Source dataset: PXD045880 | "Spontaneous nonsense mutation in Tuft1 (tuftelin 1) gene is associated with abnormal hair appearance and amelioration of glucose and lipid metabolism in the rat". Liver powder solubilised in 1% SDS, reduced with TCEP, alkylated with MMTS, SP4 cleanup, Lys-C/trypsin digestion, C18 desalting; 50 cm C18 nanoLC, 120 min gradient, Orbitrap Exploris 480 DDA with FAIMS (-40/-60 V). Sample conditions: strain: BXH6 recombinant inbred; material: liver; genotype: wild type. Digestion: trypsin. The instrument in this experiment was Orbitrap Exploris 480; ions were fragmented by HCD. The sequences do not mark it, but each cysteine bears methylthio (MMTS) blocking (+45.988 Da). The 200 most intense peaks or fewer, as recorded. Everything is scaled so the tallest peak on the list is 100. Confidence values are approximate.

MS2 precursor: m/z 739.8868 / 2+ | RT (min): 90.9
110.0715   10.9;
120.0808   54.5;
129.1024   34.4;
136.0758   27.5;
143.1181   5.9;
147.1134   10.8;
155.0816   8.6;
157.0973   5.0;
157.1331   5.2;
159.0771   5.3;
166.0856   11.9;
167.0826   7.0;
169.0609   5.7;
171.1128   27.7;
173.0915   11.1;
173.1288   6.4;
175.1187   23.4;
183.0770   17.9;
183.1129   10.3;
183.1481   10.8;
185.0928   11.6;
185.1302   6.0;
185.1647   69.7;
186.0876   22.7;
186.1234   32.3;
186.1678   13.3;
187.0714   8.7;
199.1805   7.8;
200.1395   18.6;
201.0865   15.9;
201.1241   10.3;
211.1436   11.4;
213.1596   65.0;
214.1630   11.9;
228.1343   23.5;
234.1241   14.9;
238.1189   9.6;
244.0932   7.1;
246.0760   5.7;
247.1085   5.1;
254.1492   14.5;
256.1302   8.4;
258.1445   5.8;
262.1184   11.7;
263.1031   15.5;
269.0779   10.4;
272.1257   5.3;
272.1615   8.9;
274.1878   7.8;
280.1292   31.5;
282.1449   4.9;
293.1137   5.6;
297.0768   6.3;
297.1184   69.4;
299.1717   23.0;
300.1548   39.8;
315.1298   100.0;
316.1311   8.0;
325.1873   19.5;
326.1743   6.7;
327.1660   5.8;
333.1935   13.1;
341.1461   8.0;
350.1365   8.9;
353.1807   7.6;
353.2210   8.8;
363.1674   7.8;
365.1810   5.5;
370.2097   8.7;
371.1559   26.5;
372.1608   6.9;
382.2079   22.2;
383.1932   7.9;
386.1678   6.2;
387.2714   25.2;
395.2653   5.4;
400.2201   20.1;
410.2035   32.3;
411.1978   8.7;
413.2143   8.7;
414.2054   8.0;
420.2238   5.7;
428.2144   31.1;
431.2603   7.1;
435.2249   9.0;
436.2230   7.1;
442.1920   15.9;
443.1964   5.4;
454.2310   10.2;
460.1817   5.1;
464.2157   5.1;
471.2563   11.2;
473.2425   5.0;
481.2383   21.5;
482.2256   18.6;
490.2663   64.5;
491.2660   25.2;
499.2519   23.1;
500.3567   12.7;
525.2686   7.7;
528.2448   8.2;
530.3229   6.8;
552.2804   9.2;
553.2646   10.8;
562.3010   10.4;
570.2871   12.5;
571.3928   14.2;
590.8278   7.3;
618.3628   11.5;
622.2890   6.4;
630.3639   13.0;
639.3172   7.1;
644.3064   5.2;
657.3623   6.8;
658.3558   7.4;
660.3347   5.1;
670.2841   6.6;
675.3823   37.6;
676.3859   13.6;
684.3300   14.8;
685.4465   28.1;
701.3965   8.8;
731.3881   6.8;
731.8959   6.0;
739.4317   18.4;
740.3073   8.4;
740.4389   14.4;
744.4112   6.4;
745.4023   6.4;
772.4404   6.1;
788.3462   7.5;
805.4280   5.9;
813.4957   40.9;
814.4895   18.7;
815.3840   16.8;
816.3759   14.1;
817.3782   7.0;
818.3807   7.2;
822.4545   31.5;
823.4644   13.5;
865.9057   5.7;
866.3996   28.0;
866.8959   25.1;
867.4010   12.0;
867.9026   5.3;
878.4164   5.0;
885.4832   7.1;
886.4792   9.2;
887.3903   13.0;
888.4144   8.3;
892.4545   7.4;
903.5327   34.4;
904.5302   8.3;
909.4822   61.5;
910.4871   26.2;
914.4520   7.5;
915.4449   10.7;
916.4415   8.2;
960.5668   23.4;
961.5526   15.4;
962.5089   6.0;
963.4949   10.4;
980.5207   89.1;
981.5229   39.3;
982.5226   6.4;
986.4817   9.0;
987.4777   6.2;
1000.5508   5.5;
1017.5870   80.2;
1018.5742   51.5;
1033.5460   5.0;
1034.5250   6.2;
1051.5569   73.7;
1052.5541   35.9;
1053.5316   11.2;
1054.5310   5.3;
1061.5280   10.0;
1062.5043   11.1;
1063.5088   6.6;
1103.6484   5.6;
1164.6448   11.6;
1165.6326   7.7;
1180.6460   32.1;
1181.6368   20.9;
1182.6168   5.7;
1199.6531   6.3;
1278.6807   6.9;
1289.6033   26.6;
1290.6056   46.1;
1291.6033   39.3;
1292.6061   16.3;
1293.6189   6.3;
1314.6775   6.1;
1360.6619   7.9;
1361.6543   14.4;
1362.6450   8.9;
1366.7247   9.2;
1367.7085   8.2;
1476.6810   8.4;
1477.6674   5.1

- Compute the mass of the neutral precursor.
  1477.759 Da, the result of (m/z minus 1.00728) times 2.

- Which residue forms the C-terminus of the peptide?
  Phenylalanine, i.e. F.

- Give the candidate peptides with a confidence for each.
  EANLAASFGKPINF
Confidence in the match: secure
Runners-up: none

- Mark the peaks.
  [(166.0856, "y1"), (280.1292, "y2"), (490.2663, "y4"), (618.3628, "y5"), (675.3823, "y6"), (822.4545, "y7"), (909.4822, "y8"), (980.5207, "y9"), (1051.5569, "y10"), (1164.6448, "y11"), (1278.6807, "y12"), (201.0865, "b2"), (315.1298, "b3"), (428.2144, "b4"), (499.2519, "b5"), (570.2871, "b6"), (1199.6531, "b12"), (262.1184, "y2-H2O"), (263.1031, "y2-NH3"), (473.2425, "y4-NH3"), (658.3558, "y6-NH3"), (805.4280, "y7-NH3"), (892.4545, "y8-NH3"), (962.5089, "y9-H2O"), (963.4949, "y9-NH3"), (1033.5460, "y10-H2O"), (1034.5250, "y10-NH3"), (183.0770, "b2-H2O"), (297.1184, "b3-H2O"), (410.2035, "b4-H2O"), (481.2383, "b5-H2O"), (482.2256, "b5-NH3"), (552.2804, "b6-H2O"), (553.2646, "b6-NH3"), (1182.6168, "b12-NH3"), (173.0915, "a2"), (400.2201, "a4"), (471.2563, "a5"), (299.1717, "internal ANL"), (325.1873, "internal PIN"), (333.1935, "internal FGK"), (363.1674, "internal ASFG"), (370.2097, "internal ANLA"), (420.2238, "internal SFGK"), (120.0808, "imm F"), (316.1311, "b3 M+1"), (491.2660, "y4 M+1"), (676.3859, "y6 M+1"), (823.4644, "y7 M+1"), (910.4871, "y8 M+1"), (981.5229, "y9 M+1"), (982.5226, "y9 M+2"), (1052.5541, "y10 M+1")]

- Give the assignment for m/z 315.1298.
  What appears at m/z 315.1298 is b3, namely the first 3 residues (EAN), charge 1+.

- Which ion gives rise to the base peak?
  m/z 315.1298 represents b3, namely the first 3 residues (EAN), charge 1+.

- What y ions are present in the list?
  y1, y2, y4, y5, y6, y7, y8, y9, y10, y11 and y12.